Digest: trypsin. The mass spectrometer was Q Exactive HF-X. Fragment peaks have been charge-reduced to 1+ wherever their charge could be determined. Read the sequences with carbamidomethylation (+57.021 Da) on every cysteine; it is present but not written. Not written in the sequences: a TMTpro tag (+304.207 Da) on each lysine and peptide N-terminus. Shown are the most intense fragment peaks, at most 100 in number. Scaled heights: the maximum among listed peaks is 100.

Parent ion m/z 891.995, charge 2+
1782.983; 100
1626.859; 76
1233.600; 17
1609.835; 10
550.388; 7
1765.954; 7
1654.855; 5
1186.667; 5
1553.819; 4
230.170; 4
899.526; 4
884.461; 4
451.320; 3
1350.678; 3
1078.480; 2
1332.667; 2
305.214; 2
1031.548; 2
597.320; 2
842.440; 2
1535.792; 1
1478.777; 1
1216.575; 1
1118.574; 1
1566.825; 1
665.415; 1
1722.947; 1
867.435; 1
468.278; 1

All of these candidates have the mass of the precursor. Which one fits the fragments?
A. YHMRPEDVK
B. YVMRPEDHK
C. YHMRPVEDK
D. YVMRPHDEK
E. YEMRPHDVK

The answer is E, YEMRPHDVK. The b and y ions that match come to 7 for A, 3 for B, 3 for C, 3 for D and 11 for E.

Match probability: 99%
Peak labels: p (1782.983), b7 (1233.600), y2 (550.388), y7 (1186.667), y5 (899.526), b4 (884.461), y1 (451.320), b8 (1332.667), whole tag (305.214), b2 (597.320), b7-NH3 (1216.575), b6 (1118.574), y3 (665.415), b4-NH3 (867.435), b1 (468.278)